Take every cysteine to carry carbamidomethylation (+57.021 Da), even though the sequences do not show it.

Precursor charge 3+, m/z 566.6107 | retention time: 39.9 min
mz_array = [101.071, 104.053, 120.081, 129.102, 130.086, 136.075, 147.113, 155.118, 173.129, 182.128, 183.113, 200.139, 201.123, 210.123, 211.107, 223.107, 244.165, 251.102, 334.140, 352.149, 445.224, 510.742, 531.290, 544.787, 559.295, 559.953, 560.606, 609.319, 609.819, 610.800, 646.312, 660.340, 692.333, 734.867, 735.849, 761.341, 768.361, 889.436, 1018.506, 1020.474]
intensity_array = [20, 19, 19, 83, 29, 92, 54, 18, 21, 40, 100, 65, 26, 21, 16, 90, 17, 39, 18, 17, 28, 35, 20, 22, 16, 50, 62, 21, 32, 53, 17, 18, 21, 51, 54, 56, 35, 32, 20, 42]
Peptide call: QVSYTVMKDDNGNVK (confidence 99%)
Chemical formula: C71H116N20O26S | Backbone bonds with an ion: 9 of 14 | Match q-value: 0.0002 | From protein: Uncharacterized protein (AXG93_1616s1000, A0A176WR98) | Organism: Marchantia polymorpha | Neutral mass: 1696.810 Da
Fragment matches:
  147.113 y1
  531.290 y5
  646.312 y6
  761.341 y7
  889.436 y8
  445.224 y8++
  1020.474 y9
  510.742 y9++
  610.800 y11++
  692.333 y12++
  735.849 y13++
  129.102 y1-H2O
  130.086 y1-NH3
  210.123 b2-H2O
  211.107 b2-NH3
  660.340 b6-H2O
  101.071 a1
  200.139 a2
  560.606 precursor-H2O+++
  173.129 int TV-CO
  183.113 int TV-H2O
  201.123 int TV
  223.107 int SY-CO
  251.102 int SY
  334.140 int SYT-H2O
  352.149 int SYT
  104.053 imm M
  136.075 imm Y

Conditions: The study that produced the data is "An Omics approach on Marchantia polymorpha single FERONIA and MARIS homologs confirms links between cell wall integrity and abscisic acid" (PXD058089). Biological source: Marchantia polymorpha. Sample details: run type: fraction series; material: thallus with rhizoids; pooled conditions: Tak-1, Tak-2, Mpfer-1, Mpmri-1; extract: strong cation exchange fractionation; fraction: SCX fraction 6. Cleaved with trypsin. The fragmentation method was HCD, and the measurements were made on Q Exactive Plus.